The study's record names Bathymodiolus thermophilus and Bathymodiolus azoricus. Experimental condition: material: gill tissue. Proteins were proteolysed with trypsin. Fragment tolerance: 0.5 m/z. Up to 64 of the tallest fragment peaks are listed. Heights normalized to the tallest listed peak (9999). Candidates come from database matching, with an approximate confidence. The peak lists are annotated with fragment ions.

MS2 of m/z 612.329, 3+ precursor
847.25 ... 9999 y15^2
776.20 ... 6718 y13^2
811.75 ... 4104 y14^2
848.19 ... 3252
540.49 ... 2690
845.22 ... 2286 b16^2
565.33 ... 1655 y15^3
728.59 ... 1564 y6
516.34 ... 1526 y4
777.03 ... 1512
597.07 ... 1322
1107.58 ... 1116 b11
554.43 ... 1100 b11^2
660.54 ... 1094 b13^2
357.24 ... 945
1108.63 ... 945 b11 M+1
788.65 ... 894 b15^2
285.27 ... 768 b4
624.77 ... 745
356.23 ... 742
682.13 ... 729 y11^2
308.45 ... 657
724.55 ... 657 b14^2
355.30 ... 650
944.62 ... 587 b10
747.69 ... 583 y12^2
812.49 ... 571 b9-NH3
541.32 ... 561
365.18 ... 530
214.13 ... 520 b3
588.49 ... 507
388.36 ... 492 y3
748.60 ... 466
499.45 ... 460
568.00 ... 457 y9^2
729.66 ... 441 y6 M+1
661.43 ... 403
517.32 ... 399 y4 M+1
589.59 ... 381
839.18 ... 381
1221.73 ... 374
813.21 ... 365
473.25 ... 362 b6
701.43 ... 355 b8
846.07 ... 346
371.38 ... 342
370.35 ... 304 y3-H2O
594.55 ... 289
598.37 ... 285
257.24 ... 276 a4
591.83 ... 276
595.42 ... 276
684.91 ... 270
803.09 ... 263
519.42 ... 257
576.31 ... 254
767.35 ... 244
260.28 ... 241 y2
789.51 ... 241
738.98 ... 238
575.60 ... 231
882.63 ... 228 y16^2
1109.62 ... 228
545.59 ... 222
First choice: AAAAGMDIKDYIVQQLK (very high)
Modifications: none | Calculated monoisotopic mass: 1833.9659 Da | Residues the ladder does not order: D7-I8, K9-D10, I12-V13